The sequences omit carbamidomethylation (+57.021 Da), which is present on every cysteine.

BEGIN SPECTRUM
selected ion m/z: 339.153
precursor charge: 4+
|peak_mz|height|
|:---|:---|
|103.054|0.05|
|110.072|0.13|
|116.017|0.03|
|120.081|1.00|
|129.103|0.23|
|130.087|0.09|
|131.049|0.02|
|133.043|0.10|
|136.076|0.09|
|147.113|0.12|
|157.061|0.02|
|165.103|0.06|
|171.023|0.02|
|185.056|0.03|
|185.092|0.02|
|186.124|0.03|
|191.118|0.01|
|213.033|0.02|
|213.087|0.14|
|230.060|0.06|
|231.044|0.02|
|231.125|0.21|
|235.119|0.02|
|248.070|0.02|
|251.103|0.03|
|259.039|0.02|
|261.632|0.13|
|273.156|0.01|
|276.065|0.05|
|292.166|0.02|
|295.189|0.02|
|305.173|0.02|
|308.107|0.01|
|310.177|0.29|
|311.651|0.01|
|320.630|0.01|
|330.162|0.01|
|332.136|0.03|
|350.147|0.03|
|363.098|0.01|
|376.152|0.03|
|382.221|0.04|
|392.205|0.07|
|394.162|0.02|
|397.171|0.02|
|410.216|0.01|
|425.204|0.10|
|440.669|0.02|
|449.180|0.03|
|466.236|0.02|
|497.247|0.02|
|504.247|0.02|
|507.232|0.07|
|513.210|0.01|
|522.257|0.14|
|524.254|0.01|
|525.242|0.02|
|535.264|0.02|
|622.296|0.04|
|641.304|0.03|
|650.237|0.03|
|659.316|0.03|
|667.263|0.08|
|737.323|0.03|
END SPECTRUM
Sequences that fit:
* FCDSGKHPDYK	99%
Modified residues: only the fixed ones; Chemical formula: C59H84N16O19S; Monoisotopic mass: 1352.5819 Da; Bonds covered: 7 of 10; Observed mass: 1352.583 Da
Peak assignments: 147.113: y1, 310.177: y2, 425.204: y3, 522.257: y4, 261.632: y4 2+, 659.316: y5, 330.162: y5 2+, 466.236: y8 2+, 308.107: b2, 129.103: y1-H2O, 130.087: y1-NH3, 292.166: y2-H2O, 504.247: y4-H2O, 641.304: y5-H2O, 185.092: PD-CO internal, 186.124: GK internal, 213.087: PD internal, 235.119: HP internal, 248.070: CD-CO internal, 273.156: SGK internal, 276.065: CD internal, 350.147: HPD internal, 363.098: CDS internal, 376.152: PDY internal, 410.216: SGKH internal, 513.210: HPDY internal, 110.072: H immonium, 120.081: F immonium, 133.043: C(cam) immonium, 136.076: Y immonium

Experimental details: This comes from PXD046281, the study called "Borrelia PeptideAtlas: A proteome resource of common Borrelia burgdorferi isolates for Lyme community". Species: Borreliella burgdorferi. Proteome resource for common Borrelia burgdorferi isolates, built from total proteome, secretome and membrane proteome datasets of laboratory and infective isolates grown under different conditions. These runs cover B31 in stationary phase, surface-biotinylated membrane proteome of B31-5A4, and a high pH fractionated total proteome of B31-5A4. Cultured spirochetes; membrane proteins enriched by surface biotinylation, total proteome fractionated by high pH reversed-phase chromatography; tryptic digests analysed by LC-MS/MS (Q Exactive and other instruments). Sample details: run type: fraction series; strain: B31-5A4; extract: total proteome, high pH reversed-phase fractionation; fraction: fraction 10.